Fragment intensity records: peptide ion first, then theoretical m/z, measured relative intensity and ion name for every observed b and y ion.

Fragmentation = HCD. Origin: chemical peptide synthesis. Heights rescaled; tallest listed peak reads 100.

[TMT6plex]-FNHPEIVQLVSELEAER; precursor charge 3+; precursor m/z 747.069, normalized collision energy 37
175.119	17	y1
304.162	2	y2
314.674	15	b3^2+
363.200	3	b4^2+
375.199	12	y3
377.239	5	b1
427.722	100	b5^2+
484.264	44	b6^2+
491.282	25	b2
504.241	5	y4
533.798	21	b7^2+
597.827	20	b8^2+
617.325	13	y5
628.340	66	b3
654.369	3	b9^2+
746.368	6	y6
833.400	34	y7
854.436	7	b5
932.468	30	y8
967.520	4	b6
968.523	4	b15^2+
1045.552	17	y9
1066.588	4	b7
1173.611	13	y10
1194.647	2	b8
1272.679	8	y11
1385.763	3	y12

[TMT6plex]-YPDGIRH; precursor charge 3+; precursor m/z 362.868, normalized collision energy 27
156.077	25	y1
213.135	4	y3^2+
241.645	47	y4^2+
312.178	27	y2
347.685	5	y6^2+
393.234	100	b1
425.262	5	y3
466.264	9	b6^2+
482.283	34	y4
597.310	17	y5
605.313	27	b3
662.335	11	b4
694.363	2	y6
775.419	2	b5

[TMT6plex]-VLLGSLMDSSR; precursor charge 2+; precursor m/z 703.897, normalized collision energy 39
175.119	27	y1
262.151	6	y2
329.239	69	b1
349.183	100	y3
442.323	49	b2
464.210	6	y4
555.407	23	b3
595.250	4	y5
612.428	13	b4
699.460	30	b5
708.334	3	y6
795.367	5	y7
812.544	18	b6
852.388	25	y8
943.585	5	b7
965.472	22	y9
1058.612	22	b8
1078.556	37	y10
1145.644	3	b9
1232.676	6	b10

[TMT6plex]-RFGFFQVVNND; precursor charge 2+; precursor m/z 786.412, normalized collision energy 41
248.088	8	y2
386.271	8	b1
442.753	15	b5^2+
506.782	100	b6^2+
533.340	3	b2
556.316	17	b7^2+
605.850	7	b8^2+
662.872	4	b9^2+
737.430	9	b4
884.498	29	b5
1012.557	58	b6
1111.625	11	b7

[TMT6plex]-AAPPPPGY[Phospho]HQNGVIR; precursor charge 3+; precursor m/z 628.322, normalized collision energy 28
175.119	38	y1
301.207	7	b1
372.244	100	b2
412.230	16	y7^2+
444.293	7	y4
469.297	37	b3
533.745	8	y8^2+
558.336	16	y5
599.286	16	b9^2+
610.782	26	y10^2+
659.309	33	y11^2+
663.316	28	b10^2+
686.394	18	y6
707.835	8	y12^2+
720.337	11	b11^2+
756.361	40	y13^2+
798.382	16	b13^2+
854.924	21	b14^2+
1123.504	11	y9
1220.557	60	y10
1317.610	8	y11

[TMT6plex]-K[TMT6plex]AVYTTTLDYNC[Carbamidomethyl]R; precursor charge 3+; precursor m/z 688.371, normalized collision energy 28
175.119	19	y1
294.218	16	b1^2+
329.736	31	b2^2+
335.150	4	y2
379.270	100	b3^2+
449.193	5	y3
460.802	52	b4^2+
511.326	41	b5^2+
561.850	30	b6^2+
587.428	5	b1
612.256	95	y4
612.374	26	b7^2+
658.465	3	b2
668.916	16	b8^2+
726.429	82	b9^2+
727.283	31	y5
757.534	7	b3
807.961	4	b10^2+
840.367	13	y6
920.597	3	b4
941.415	15	y7
1042.462	13	y8
1143.510	9	y9
1306.573	8	y10

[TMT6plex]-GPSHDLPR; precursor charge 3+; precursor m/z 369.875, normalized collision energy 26
175.119	18	y1
272.172	27	y2
287.192	24	b1
304.671	28	b4^2+
319.174	40	y5^2+
362.185	69	b5^2+
362.690	16	y6^2+
384.244	4	b2
385.256	58	y3
411.217	6	y7^2+
418.727	12	b6^2+
471.276	92	b3
500.283	100	y4
637.342	10	y5
723.362	1	b5
724.374	5	y6

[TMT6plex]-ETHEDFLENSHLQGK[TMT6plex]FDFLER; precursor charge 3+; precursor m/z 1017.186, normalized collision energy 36
175.119	78	y1
304.162	8	y2
359.213	27	b1
417.246	8	y3
421.198	20	b5^2+
460.260	22	b2
494.732	19	b6^2+
551.274	7	b7^2+
564.314	100	y4
597.319	20	b3
615.796	7	b8^2+
672.817	9	b9^2+
679.341	9	y5
684.877	6	y9^2+
716.333	9	b10^2+
726.362	17	b4
741.419	9	y10^2+
784.863	9	b11^2+
809.949	15	y11^2+
826.409	14	y6
841.389	66	b5
853.465	16	y12^2+
905.434	7	b13^2+
910.486	13	y13^2+
988.457	17	b6
1101.541	13	b7
1105.084	28	y16^2+
1162.597	13	y17^2+
1230.584	12	b8
1240.689	29	y8
1243.621	16	b17^2+
1344.627	10	b9
1368.747	12	y9
1438.219	13	b20^2+
1481.831	10	y10

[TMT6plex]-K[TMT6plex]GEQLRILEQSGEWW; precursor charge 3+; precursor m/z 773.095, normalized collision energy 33
205.097	17	y1
387.250	2	b3^2+
391.176	15	y2
451.279	1	b4^2+
585.872	3	b6^2+
587.428	2	b1
642.414	2	b7^2+
698.956	3	b8^2+
763.477	10	b9^2+
827.506	7	b10^2+
871.022	5	b11^2+
899.533	13	b12^2+
964.054	100	b13^2+
1057.094	14	b14^2+

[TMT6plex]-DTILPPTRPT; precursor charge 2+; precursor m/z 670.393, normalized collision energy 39
120.066	2	y1
217.118	54	y2
334.690	2	y6^2+
345.197	90	b1
373.219	7	y3
446.245	85	b2
474.267	2	y4
559.329	100	b3
562.337	26	b8^2+
571.320	10	y5
610.864	3	b9^2+
668.373	49	y6
672.413	91	b4
769.466	2	b5
781.457	11	y7
894.541	9	y8
967.566	2	b7
995.588	22	y9
1123.667	2	b8

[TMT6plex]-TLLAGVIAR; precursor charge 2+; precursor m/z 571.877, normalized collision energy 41
175.119	70	y1
246.156	8	y2
331.218	33	b1
359.240	5	y3
444.302	32	b2
458.309	3	y4
515.330	11	y5
557.386	33	b3
586.367	20	y6
628.423	23	b4
685.445	100	b5
699.451	21	y7
784.513	51	b6
812.535	23	y8
897.597	9	b7

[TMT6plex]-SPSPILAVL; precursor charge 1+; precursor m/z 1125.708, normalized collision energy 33
231.170	2	y2
317.202	53	b1
414.255	2	b2
415.292	1	y4
501.287	56	b3
598.340	3	b4
625.428	8	y6
711.424	74	b5
809.513	11	y8
824.508	81	b6
895.545	100	b7
994.613	53	b8